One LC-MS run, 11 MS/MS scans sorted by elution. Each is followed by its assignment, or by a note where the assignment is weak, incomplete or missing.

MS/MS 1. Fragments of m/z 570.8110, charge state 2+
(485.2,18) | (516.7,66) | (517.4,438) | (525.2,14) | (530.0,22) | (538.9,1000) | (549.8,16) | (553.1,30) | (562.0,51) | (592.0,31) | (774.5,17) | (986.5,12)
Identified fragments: no ion series assigned
Leading candidate: unidentified
Precursor neutral mass: 1139.607 Da

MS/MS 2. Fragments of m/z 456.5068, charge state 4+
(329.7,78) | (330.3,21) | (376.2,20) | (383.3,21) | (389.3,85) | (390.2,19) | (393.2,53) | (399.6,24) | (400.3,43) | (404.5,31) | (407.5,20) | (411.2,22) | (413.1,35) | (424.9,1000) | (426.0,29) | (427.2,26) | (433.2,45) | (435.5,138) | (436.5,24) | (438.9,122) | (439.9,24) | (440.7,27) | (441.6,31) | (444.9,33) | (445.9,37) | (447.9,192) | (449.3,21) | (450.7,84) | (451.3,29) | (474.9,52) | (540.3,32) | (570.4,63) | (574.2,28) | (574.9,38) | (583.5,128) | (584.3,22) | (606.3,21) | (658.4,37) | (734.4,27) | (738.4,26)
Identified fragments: no ion series assigned
Leading candidate: no reliable match
Precursor neutral mass: 1821.998 Da

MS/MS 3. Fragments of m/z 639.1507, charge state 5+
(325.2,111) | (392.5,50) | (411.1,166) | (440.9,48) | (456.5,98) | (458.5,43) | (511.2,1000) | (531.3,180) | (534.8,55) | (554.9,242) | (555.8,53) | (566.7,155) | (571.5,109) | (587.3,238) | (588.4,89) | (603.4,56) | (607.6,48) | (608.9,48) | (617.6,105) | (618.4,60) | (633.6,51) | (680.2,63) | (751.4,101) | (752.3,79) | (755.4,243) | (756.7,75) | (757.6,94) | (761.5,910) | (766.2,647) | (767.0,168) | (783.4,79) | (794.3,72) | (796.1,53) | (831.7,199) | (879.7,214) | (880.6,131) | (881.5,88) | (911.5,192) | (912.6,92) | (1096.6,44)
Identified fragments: no ion series assigned
Leading candidate: none found
Precursor neutral mass: 3190.717 Da

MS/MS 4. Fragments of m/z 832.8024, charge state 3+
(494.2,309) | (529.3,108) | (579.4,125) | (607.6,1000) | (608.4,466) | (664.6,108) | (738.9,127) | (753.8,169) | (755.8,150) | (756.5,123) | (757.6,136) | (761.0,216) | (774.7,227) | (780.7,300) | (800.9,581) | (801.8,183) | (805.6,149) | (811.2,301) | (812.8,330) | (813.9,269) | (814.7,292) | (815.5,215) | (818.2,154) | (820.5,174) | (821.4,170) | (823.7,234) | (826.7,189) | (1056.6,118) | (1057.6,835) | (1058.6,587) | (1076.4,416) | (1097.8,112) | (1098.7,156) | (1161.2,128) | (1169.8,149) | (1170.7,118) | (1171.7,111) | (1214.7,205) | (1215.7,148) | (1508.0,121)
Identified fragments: no ion series assigned
Leading candidate: no reliable match
Precursor neutral mass: 2495.385 Da

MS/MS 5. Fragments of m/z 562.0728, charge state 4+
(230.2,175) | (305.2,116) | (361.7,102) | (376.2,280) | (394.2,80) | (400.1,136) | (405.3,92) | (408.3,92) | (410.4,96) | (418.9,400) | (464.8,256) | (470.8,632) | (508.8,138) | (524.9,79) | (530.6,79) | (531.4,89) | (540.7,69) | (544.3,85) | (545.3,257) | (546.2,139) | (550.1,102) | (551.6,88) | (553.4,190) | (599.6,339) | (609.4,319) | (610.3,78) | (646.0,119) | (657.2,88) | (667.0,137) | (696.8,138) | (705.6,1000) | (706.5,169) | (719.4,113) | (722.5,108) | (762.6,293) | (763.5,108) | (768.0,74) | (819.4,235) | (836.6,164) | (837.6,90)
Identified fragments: no ion series assigned
Leading candidate: unidentified
Precursor neutral mass: 2244.262 Da

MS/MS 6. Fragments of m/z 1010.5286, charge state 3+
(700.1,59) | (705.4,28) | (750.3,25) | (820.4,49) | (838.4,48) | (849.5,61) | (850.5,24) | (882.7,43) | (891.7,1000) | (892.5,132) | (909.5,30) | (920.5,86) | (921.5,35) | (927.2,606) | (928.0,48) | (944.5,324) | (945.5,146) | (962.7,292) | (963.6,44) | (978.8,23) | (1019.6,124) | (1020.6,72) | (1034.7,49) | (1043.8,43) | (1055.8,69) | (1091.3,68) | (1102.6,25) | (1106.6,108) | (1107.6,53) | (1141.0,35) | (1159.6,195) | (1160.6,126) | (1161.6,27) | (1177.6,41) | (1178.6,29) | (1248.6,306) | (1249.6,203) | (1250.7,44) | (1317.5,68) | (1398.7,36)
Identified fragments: no ion series assigned
Leading candidate: not identified
Precursor neutral mass: 3028.564 Da

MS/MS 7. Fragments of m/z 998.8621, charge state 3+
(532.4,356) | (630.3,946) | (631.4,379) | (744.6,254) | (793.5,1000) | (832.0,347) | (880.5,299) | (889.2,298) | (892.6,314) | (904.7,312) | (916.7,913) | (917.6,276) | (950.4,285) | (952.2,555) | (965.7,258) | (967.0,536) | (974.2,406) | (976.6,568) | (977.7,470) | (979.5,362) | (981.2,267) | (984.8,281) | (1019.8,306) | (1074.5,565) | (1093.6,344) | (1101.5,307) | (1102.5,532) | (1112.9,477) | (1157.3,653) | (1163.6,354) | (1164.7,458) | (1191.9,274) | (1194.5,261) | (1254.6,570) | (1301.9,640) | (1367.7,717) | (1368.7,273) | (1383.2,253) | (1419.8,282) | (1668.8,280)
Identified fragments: 793.5 [b4], 916.7 [y14^2], 1301.9 [y21^2], 976.6 [y6], 952.2 [y15^2], 532.4 [y2], 1163.6 [b8], 892.6 [b5], 1101.5 [y18^2 or b18-18^2]
Leading candidate: [TMT6plex]-YWVDVTVAPNNISC[Carbamidomethyl]AVISEDK[TMT6plex]R [0.90]
PTMs: a TMT 6/10/11-plex tag on the N-terminus, carbamidomethylation on C14 and a TMT 6/10/11-plex tag on K21 | Chemical formula: C127[13C]8H214N32[15N]2O40S | Cleavages seen: 7 of 21 | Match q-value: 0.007 | Organism: Homo sapiens | Precursor neutral mass: 2993.564 Da

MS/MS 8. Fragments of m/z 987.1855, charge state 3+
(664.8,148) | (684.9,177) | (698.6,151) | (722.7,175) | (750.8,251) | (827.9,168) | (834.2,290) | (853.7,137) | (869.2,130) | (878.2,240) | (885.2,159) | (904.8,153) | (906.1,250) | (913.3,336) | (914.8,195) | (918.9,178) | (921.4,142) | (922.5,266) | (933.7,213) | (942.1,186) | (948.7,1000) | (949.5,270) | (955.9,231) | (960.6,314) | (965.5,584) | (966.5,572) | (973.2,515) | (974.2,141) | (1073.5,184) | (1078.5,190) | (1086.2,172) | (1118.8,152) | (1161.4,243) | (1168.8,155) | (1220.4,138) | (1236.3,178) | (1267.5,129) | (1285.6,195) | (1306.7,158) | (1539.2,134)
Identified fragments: no ion series assigned
Leading candidate: unknown
Precursor neutral mass: 2958.535 Da

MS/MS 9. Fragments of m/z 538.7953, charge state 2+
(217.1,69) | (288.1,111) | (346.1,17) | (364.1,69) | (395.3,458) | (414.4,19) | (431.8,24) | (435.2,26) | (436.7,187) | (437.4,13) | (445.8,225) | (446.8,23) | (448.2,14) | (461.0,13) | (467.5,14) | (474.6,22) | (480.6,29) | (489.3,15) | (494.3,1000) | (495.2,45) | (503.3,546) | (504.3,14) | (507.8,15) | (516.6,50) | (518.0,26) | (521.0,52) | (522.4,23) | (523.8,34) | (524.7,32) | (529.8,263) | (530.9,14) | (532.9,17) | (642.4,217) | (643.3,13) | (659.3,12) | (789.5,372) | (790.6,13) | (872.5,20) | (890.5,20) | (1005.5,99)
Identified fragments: no ion series assigned
Leading candidate: no confident match
Precursor neutral mass: 1075.576 Da

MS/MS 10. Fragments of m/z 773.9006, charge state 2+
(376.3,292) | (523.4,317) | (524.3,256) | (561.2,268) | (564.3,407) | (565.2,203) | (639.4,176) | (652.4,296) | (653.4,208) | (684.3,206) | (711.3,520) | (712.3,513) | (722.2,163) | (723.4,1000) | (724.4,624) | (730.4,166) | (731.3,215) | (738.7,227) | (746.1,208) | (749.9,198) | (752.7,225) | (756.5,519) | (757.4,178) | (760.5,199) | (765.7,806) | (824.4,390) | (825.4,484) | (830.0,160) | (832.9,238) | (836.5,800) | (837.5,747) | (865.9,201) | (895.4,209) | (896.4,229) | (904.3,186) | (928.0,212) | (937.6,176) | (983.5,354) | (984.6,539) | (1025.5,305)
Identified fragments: 836.5 [y6], 711.3 [b4], 564.3 [b3], 983.5 [y7], 376.3 [y1], 896.4 [b6], 565.2 [b3 iso1]
Leading candidate: [TMT6plex]-C[Carbamidomethyl]SSFANTSSK[TMT6plex] [0.65]
Precursor neutral mass: 1545.787 Da

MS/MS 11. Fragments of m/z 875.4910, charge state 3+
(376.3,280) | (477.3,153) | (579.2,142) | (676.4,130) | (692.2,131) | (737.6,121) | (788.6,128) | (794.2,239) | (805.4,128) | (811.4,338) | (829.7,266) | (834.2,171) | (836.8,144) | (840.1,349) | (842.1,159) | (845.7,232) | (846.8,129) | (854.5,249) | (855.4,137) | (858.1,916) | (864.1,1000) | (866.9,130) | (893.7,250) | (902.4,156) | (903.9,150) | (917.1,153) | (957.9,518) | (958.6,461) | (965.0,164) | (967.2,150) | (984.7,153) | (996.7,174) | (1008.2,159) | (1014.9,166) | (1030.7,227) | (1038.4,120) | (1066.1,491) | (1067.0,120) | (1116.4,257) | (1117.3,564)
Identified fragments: no ion series assigned
Leading candidate: none found
Precursor neutral mass: 2623.451 Da

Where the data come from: The sample was sourced from Homo sapiens. Conditions of this sample: fraction: 17. The protease used was trypsin. MS instrument: Orbitrap Fusion Lumos | fragmentation: CID. Fragment masses are of low resolution, good to about 0.5 m/z.